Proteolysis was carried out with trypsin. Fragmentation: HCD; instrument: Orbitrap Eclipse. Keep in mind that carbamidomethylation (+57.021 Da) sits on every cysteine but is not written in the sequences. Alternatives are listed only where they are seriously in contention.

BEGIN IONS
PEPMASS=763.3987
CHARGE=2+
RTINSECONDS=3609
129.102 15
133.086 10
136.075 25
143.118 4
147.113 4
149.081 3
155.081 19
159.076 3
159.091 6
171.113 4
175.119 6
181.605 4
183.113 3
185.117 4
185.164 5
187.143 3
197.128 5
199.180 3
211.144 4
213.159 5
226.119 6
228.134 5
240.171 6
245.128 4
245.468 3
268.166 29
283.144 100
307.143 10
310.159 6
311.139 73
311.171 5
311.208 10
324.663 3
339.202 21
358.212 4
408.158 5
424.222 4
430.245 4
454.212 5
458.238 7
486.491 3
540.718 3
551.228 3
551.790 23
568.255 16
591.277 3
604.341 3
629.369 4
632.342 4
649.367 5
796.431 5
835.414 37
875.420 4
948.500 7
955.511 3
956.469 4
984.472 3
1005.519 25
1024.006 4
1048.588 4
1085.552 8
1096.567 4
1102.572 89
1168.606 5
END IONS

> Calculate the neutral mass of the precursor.
It comes to 1524.783 Da, via (m/z − 1.00728) × 2.

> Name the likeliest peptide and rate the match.
1) FYLPGLAPVNFCK (high, 99%)

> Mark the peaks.
147.113	y1
307.143	y2
454.212	y3
568.255	y4
835.414	y7
948.500	y8
1005.519	y9
1102.572	y10
551.790	y10++
311.139	b2
424.222	b3
129.102	y1-H2O
551.228	y4-NH3
1085.552	y10-NH3
283.144	a2
143.118	GL-CO internal
155.081	PG internal
171.113	GL internal
197.128	PV internal
211.144	LP internal
268.166	LPG internal
311.171	PVN internal
339.202	PGLA internal
458.238	PVNF internal
136.075	imm(Y)

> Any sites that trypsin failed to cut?
It has none.

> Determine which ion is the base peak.
m/z 283.144 is due to a2, that is, the first 2 residues (FY), charge 1+, minus CO.

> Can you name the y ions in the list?
y1, y2, y3, y4, y7, y8, y9 and y10.

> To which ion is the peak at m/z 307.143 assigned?
For m/z 307.143, the assignment is y2: the last 2 residues (CK), charge 1+.